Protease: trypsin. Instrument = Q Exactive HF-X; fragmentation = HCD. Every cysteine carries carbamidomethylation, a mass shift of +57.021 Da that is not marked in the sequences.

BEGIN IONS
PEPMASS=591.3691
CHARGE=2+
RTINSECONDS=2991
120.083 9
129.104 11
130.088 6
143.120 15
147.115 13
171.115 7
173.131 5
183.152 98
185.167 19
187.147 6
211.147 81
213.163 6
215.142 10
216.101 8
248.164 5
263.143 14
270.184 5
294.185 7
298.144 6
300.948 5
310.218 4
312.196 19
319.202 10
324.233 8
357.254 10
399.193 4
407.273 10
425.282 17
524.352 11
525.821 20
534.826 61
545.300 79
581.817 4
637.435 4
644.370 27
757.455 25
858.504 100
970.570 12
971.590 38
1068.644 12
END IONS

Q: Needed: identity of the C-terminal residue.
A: Lysine (K).

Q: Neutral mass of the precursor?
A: The calculation (m/z − 1.00728) × 2 returns 1180.724 Da.

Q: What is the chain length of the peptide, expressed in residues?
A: Number of residues: 11.

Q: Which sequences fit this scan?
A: IPITLVPEATK
Reliability: very strong
Not ruled out: none found

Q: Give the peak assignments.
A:
147.115  y(1) +K
248.164  y(2) +T
319.202  y(3) +A
545.300  y(5) +PE
644.370  y(6) +V
757.455  y(7) +L
858.504  y(8) +T
971.590  y(9) +I
1068.644  y(10) +P
534.826  y(10)²⁺
211.147  b(2) +IP
324.233  b(3) +I
425.282  b(4) +T
637.435  b(6) +LV
129.104  y(1)-H2O
130.088  y(1)-NH3
525.821  y(10)-H2O²⁺
407.273  b(4)-H2O
183.152  a(2)
185.167  internal LV-CO
187.147  internal IT-CO
213.163  internal LV
215.142  internal IT
294.185  internal PIT-H2O
298.144  internal PEA
310.218  internal LVP
312.196  internal PIT
399.193  internal PEAT
524.352  internal PITLV

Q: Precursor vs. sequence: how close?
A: The m/z calculates to 591.3606, so the error is +14.3 ppm.

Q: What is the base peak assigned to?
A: m/z 858.504 represents y(8), namely the last 8 residues (TLVPEATK), charge 1+.

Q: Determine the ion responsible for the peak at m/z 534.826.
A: The peak at m/z 534.826 is assigned to y(10)²⁺, which represents the last 10 residues (PITLVPEATK), charge 2+.

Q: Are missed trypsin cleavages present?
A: No site was missed.